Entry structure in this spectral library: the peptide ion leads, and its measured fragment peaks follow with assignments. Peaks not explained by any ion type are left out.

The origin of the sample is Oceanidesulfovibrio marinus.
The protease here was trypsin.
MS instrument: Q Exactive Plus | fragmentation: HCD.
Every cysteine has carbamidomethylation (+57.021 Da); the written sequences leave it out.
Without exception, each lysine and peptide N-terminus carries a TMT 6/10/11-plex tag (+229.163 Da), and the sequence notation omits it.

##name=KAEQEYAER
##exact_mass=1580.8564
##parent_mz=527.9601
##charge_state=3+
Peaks
- 704.379|30 (b8++)
- 639.857|27 (b7++)
- 604.339|38 (b6++)
- 538.260|16 (y4)
- 522.808|44 (b5++)
- 394.256|29 (b3++)
- 230.170|61 (intact tag)
- 175.119|100 (y1)
- 158.092|16 (y1-NH3)
- 136.075|15 (immonium Y)
- 102.055|30 (immonium E)
END
Confidence: very high, 99%

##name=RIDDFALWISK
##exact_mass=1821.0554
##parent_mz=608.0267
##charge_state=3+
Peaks
- 1060.598|24 (b7)
- 1032.605|8 (a7)
- 947.512|14 (b6)
- 762.471|26 (y4)
- 680.384|8 (b9++)
- 623.842|24 (b8++)
- 576.391|51 (y3)
- 530.802|42 (b7++)
- 474.260|33 (b6++)
- 463.307|100 (y2)
- 438.742|10 (b5++)
- 376.275|50 (y1)
- 365.208|35 (b4++)
- 307.694|15 (b3++)
- 300.170|7 (int LW)
- 272.175|13 (int LW-CO)
- 230.170|28 (intact tag)
- 159.091|92 (immonium W)
- 120.081|22 (immonium F)
END
Confidence: very high, 99%

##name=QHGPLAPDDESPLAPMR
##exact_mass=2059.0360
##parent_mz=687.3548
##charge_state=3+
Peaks
- 1227.568|42 (y11)
- 1130.515|13 (y10)
- 1015.487|14 (y9)
- 900.461|12 (y8)
- 833.484|46 (b6)
- 805.489|11 (a6)
- 771.418|26 (y7)
- 762.448|24 (b5)
- 684.387|54 (y6)
- 614.288|15 (y11++)
- 580.798|10 (b9++)
- 552.310|43 (b3)
- 544.188|11 (int PDDES)
- 495.288|25 (b2)
- 474.249|17 (y4)
- 457.156|11 (int PDDE)
- 417.245|44 (b6++)
- 403.212|28 (y3)
- 381.727|100 (b5++)
- 358.229|12 (b1)
- 342.697|11 (y6++)
- 328.114|21 (int PDD)
- 325.185|33 (b4++)
- 276.658|48 (b3++)
- 230.170|21 (intact tag)
- 213.087|18 (int PD)
- 175.119|12 (y1)
END
Confidence: very high, 99%

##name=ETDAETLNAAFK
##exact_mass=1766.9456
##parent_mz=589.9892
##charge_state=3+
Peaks
- 876.414|44 (b6)
- 858.404|43 (b6-H2O)
- 779.462|21 (y5)
- 775.367|45 (b5)
- 665.419|23 (y4)
- 646.323|25 (b4)
- 594.381|59 (y3)
- 575.288|25 (b3)
- 523.344|100 (y2)
- 376.275|92 (y1)
- 230.170|59 (intact tag)
- 228.134|13 (int LN)
- 215.139|12 (int TL)
- 201.087|17 (int AE)
- 186.087|13 (int NA)
- 158.092|16 (int NA-CO)
- 120.081|28 (immonium F)
END
Confidence: very high, 99%

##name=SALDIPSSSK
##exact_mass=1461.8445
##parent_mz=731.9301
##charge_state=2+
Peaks
- 1146.653|4 (y9)
- 1087.585|2 (b9)
- 1075.623|6 (y8)
- 962.535|11 (y7)
- 847.509|39 (y6)
- 826.488|2 (b6)
- 734.424|83 (y5)
- 729.434|42 (b5)
- 722.925|14 (precursor-H2O++)
- 716.413|3 (y5-H2O)
- 701.439|4 (a5)
- 637.372|4 (y4)
- 616.350|100 (b4)
- 550.341|5 (y3)
- 501.323|14 (b3)
- 473.328|2 (a3)
- 463.307|5 (y2)
- 388.239|16 (b2)
- 376.275|11 (y1)
- 360.244|4 (a2)
- 317.202|14 (b1)
- 289.207|3 (a1)
- 230.170|35 (intact tag)
END
Confidence: very high, 99%